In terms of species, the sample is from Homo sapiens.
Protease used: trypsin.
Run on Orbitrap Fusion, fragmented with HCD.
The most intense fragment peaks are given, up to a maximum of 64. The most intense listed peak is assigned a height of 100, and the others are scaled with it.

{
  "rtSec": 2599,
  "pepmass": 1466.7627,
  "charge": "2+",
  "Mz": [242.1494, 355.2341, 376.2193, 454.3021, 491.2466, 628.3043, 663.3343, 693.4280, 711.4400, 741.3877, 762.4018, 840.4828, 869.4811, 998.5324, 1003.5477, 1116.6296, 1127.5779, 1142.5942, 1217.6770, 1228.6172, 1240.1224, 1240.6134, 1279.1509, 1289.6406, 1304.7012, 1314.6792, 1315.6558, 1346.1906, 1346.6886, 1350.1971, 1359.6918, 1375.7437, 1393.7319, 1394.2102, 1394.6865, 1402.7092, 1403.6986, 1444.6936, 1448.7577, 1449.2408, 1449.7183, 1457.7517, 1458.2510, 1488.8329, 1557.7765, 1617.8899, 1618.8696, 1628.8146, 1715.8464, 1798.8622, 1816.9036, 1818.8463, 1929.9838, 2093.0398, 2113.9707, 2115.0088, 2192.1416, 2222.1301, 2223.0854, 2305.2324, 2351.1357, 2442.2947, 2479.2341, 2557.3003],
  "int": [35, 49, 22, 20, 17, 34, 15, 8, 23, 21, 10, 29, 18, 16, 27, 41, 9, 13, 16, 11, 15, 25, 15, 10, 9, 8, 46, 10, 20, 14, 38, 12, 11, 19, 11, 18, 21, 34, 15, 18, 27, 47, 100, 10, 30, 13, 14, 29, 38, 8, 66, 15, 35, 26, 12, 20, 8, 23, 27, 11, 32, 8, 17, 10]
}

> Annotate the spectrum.
242.1494  b2
355.2341  b3
376.2193  y4
454.3021  b4
491.2466  y5
628.3043  y6
693.4280  b6-H2O
711.4400  b6
741.3877  y7
840.4828  b7
869.4811  y8
998.5324  y9
1003.5477  b8
1116.6296  b9
1127.5779  y10
1217.6770  b10
1228.6172  y11
1240.1224  y22²⁺
1240.6134  y22²⁺ M+1
1279.1509  b22²⁺
1289.6406  y23²⁺
1304.7012  b11
1314.6792  b23²⁺
1315.6558  y12
1346.1906  y24²⁺
1346.6886  y24²⁺ M+1
1350.1971  b24²⁺
1375.7437  b12
1393.7319  b25²⁺
1444.6936  y13
1457.7517  precursor-H2O²⁺
1458.2510  precursor-NH3²⁺
1488.8329  b13
1557.7765  y14
1617.8899  b14
1628.8146  y15
1715.8464  y16
1798.8622  y17-H2O
1816.9036  y17
1929.9838  y18
2093.0398  y19
2192.1416  b19
2305.2324  b20
2351.1357  y21
2442.2947  b21
2479.2341  y22
2557.3003  b22

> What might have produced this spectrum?
LQLVKEEYITSALESTEEKLHDAASK
Confidence: firm
Close rivals: none found